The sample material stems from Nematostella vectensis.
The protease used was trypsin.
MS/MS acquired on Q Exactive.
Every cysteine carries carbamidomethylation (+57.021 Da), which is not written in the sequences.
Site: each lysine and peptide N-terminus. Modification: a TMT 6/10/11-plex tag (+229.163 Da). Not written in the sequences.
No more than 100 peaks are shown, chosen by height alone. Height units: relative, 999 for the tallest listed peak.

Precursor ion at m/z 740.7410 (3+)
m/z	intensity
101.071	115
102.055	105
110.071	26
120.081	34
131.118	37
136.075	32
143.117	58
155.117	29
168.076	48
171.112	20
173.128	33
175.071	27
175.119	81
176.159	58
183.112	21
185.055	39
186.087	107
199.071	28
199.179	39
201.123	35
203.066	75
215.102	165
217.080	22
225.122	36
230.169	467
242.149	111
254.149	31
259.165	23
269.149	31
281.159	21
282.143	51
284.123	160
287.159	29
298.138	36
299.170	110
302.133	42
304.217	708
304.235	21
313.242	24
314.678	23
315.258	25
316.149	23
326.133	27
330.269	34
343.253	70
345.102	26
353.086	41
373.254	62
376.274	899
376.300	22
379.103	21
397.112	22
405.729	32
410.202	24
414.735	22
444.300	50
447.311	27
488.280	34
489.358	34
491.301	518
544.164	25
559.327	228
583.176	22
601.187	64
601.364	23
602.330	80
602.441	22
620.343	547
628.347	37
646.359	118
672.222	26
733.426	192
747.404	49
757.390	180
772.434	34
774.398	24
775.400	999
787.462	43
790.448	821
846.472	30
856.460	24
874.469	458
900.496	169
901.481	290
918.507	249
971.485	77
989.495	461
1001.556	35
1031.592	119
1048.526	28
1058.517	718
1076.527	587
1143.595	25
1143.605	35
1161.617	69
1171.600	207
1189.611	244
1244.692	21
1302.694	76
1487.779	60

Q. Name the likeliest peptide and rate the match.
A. LTDSEVDSLIQGLEDK
Chance of being right: 99%

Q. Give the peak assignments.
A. 376.274 is y1, 491.301 is y2, 620.343 is y3, 733.426 is y4, 790.448 is y5, 918.507 is y6, 1031.592 is y7, 343.253 is b1, 444.300 is b2, 559.327 is b3, 646.359 is b4, 775.400 is b5, 874.469 is b6, 989.495 is b7, 1076.527 is b8, 1189.611 is b9, 1302.694 is b10, 1487.779 is b12, 602.330 is y3-H2O, 772.434 is y5-H2O, 900.496 is y6-H2O, 901.481 is y6-NH3, 628.347 is b4-H2O, 757.390 is b5-H2O, 856.460 is b6-H2O, 971.485 is b7-H2O, 1058.517 is b8-H2O, 1171.600 is b9-H2O, 315.258 is a1, 747.404 is a5, 846.472 is a6, 1048.526 is a8, 1161.617 is a9, 143.117 is int GL-CO, 171.112 is int GL, 173.128 is int SL-CO, 175.071 is int DS-CO, 183.112 is int SL-H2O, 185.055 is int DS-H2O, 186.087 is int QG, 199.071 is int TD-H2O, 201.123 is int SL, 203.066 is int DS, 215.102 is int VD, 217.080 is int TD, 242.149 is int IQ, 284.123 is int VDS-H2O, 298.138 is int SEV-H2O, 299.170 is int IQG, 302.133 is int VDS, 316.149 is int SEV, 101.071 is Imm-Q, 102.055 is Imm-E, 230.169 is cleaved tag